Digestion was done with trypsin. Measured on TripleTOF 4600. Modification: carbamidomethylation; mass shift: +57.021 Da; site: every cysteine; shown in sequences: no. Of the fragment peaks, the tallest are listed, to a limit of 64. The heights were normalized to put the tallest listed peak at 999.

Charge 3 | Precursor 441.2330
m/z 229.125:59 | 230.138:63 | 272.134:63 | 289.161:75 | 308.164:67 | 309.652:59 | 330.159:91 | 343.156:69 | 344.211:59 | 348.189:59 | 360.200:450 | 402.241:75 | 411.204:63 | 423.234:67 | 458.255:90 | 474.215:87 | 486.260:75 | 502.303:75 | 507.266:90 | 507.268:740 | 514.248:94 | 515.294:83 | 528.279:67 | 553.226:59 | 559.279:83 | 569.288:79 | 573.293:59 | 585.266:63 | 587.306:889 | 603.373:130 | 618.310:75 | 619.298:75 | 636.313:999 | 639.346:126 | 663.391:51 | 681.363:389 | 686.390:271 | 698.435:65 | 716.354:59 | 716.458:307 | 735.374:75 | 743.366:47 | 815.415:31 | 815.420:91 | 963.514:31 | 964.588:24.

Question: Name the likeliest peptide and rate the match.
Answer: TKEDIVEFANR
Probability correct: 99%

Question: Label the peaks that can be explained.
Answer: 272.13 -> y2-NH3; 289.16 -> y2; 309.65 -> y5-H2O^2; 360.20 -> y3; 474.22 -> b4; 486.26 -> internal-KEDI; 507.27 -> y4; 569.29 -> b5-H2O; 587.31 -> b5; 618.31 -> y5-H2O; 636.31 -> y5; 735.37 -> y6; 815.42 -> b7

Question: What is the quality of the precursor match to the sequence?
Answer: The calculated value is m/z 441.2297, and the resulting error is +7.4 ppm.

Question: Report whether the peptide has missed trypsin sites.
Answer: 1 (after K2).

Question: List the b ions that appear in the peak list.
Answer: b4, b5 and b7.

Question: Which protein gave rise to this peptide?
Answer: Protein disulfide-isomerase TMX3 (tmx3, Q6GNG3), residues 118 to 128 (shared; other genes: 3).